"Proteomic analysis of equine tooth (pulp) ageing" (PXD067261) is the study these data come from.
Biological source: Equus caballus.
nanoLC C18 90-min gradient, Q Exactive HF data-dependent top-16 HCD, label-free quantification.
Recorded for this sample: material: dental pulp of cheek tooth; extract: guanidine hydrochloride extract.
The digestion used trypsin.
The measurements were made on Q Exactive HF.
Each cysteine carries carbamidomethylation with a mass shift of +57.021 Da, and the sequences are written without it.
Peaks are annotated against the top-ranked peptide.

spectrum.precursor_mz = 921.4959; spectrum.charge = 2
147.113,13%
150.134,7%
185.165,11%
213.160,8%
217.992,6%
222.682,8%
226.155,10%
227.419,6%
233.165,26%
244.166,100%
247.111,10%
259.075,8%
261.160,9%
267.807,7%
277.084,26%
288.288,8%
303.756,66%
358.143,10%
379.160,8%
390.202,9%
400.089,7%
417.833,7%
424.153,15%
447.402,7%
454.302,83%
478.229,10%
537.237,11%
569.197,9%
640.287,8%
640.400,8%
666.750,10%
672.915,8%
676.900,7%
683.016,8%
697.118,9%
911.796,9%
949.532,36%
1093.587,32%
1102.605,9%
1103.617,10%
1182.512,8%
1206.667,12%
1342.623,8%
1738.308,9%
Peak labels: y1 +K 147.11, y2 +P 244.17, y4 +PL 454.30, y6 +SV 640.40, y9 +PPD 949.53, y11 +GS 1093.59, y12 +L 1206.67, b2 +LF 261.16, b3 +E 390.20, b4 +M(ox) 537.24, y2-H2O 226.16, a2 233.17, internal-VL-CO 185.17, internal-VL 213.16, internal-M(ox)V 247.11, internal-EM(ox)-H2O 259.08, internal-EM(ox) 277.08, internal-FEM(ox) 424.15
Likeliest peptide: LFEM(ox)VLGSPPDSVPLPK
Est. probability: 0.90
Close rivals: none
PTMs: oxidation on M4
Chemical formula: C85H136N18O25S
Precursor mass error: +6.9 ppm
Explained intensity: 61%
Bonds covered: 10 of 16
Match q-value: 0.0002
Organism: Equus caballus
Measured neutral mass: 1840.977 Da
Order not fixed by the main ion series: L1-F2, G7-S8, P9-D11, S12-V13, P14-L15